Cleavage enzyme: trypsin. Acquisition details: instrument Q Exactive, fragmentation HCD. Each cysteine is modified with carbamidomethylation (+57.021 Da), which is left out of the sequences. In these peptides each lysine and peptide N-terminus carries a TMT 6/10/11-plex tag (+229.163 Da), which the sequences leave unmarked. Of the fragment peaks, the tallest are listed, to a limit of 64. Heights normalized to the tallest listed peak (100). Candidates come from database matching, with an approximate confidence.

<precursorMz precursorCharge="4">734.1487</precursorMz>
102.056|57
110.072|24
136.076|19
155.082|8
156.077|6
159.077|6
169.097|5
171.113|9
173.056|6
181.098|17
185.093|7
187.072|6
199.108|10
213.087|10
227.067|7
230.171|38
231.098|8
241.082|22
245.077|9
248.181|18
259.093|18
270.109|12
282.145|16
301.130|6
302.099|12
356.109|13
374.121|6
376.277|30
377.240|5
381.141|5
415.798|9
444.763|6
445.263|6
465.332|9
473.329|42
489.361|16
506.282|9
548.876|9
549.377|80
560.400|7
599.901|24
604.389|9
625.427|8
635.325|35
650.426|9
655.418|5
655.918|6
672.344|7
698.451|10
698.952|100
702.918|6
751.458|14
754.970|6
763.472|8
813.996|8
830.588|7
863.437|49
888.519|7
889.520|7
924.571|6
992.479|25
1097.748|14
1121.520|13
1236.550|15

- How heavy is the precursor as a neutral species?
  Using (m/z − 1.00728) × 4, the mass is 2932.566 Da.

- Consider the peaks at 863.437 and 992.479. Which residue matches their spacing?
  Spacing 129.042 -> glutamate (E), residue mass 129.043.

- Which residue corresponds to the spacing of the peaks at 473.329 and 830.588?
  The gap is 357.259, which matches lysine (K) with a TMT 6/10/11-plex tag, residue mass 357.258.

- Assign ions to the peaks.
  [(102.056, "immonium E"), (159.077, "internal DA-CO"), (169.097, "internal PA"), (171.113, "internal AV"), (181.098, "internal PT-H2O"), (187.072, "internal DA"), (199.108, "internal PT"), (213.087, "internal TE-H2O"), (227.067, "internal ED-H2O"), (230.171, "intact tag"), (231.098, "internal TE"), (241.082, "internal EE-H2O"), (245.077, "internal ED"), (259.093, "internal EE"), (356.109, "internal EED-H2O"), (374.121, "internal EED"), (376.277, "y1"), (377.240, "b1"), (415.798, "y3 2+"), (465.332, "y4 2+"), (473.329, "y2"), (506.282, "b2"), (549.377, "y6 2+"), (599.901, "y7 2+"), (625.427, "internal PAVK"), (635.325, "b3"), (650.426, "y8 2+"), (698.952, "y9 2+"), (763.472, "y10 2+"), (813.996, "y11 2+"), (830.588, "y3"), (863.437, "b5"), (992.479, "b6"), (1097.748, "y6"), (1121.520, "b7"), (1236.550, "b8")]

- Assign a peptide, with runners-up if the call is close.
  {"FEEVEEEDATEPTTPAVKPK": "almost certain"}

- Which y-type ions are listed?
  y1, y2, y3, y4, y6, y7, y8, y9, y10 and y11.

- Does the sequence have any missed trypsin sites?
  No site was missed.

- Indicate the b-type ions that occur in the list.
  b1, b2, b3, b5, b6, b7 and b8.

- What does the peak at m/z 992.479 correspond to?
  The peak at m/z 992.479 belongs to b6, i.e. the first 6 residues (FEEVEE), charge 1+.